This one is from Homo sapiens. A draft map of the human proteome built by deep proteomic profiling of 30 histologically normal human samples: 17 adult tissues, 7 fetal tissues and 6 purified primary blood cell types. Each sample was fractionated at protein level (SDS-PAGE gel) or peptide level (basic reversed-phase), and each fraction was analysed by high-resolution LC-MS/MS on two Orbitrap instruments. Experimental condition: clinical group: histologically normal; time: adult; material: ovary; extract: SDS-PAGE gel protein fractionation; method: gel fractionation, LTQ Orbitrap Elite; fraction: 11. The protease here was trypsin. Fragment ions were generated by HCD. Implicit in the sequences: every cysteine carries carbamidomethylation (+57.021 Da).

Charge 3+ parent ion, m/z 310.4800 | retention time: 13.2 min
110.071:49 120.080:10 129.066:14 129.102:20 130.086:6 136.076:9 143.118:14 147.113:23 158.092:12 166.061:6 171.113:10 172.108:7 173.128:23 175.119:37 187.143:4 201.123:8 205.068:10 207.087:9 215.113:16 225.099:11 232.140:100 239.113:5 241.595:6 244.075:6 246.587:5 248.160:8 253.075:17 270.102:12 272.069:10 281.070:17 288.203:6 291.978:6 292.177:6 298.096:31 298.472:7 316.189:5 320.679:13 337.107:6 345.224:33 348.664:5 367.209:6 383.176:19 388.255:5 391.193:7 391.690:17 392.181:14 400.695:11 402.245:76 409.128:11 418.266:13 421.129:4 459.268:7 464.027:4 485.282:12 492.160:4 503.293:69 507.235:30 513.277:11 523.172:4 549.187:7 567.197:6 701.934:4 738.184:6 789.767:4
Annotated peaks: 175.119: y1 +R; 232.140: y2 +G; 345.224: y3 +L; 402.245: y4 +G; 503.293: y5 +T; 320.679: y6 2+ +H; 400.695: y7 2+ +C; 158.092: y1-NH3; 215.113: y2-NH3; 485.282: y5-H2O; 391.690: y7-H2O 2+; 392.181: y7-NH3 2+; 272.069: b2-H2O; 409.128: b3-H2O; 205.068: b3-H2O 2+; 567.197: b5-H2O; 143.118: internal GL-CO; 171.113: internal GL; 239.113: internal HT; 270.102: internal CH-CO; 298.096: internal CH; 110.071: imm. H
Proposed peptides:
- (+42.01)-SCHTGLGR (0.99)
Molecular formula: C36H60N14O13S
Mass error: -0.4 ppm
Matched intensity: 60%
Cleavages seen: 7 of 7
Protein match: Serotransferrin (TF, P02787)
Location: 136-143
Protein's organism: Homo sapiens
Order taken from the database: none